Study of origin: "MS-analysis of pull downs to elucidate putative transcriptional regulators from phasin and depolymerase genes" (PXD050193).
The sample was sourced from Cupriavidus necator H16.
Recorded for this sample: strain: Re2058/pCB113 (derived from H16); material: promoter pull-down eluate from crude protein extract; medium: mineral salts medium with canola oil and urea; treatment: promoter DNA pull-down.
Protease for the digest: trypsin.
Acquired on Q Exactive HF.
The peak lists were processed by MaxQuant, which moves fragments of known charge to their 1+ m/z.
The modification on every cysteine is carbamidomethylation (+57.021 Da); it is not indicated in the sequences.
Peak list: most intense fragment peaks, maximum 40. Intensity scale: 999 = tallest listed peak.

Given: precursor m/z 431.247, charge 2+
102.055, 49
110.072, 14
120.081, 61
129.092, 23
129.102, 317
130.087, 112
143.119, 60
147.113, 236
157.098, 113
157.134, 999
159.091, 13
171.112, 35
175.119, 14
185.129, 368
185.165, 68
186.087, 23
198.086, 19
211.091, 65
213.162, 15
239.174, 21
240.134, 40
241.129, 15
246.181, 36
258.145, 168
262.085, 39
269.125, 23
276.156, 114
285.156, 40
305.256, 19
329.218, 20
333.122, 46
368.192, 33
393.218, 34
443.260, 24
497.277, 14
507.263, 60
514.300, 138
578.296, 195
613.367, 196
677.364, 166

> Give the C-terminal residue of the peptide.
That is lysine (K).

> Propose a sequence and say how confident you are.
ALVANM(+15.99)VK - 99%

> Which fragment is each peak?
* 147.113 = y1
* 246.181 = y2
* 393.218 = y3
* 507.263 = y4
* 578.296 = y5
* 677.364 = y6
* 185.129 = b2
* 129.102 = y1-H2O
* 130.087 = y1-NH3
* 329.218 = y3-CH4SO
* 443.260 = y4-CH4SO
* 514.300 = y5-CH4SO
* 613.367 = y6-CH4SO
* 157.134 = a2
* 143.119 = int. VA-CO
* 171.112 = int. VA
* 185.165 = int. LV-CO
* 186.087 = int. AN
* 213.162 = int. LV
* 262.085 = int. NM(+15.99)
* 285.156 = int. VAN
* 333.122 = int. ANM(+15.99)

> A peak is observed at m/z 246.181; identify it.
The ion y2 gives the peak at m/z 246.181; it corresponds to the last 2 residues (VK), charge 1+.

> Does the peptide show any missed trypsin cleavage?
No missed cleavages.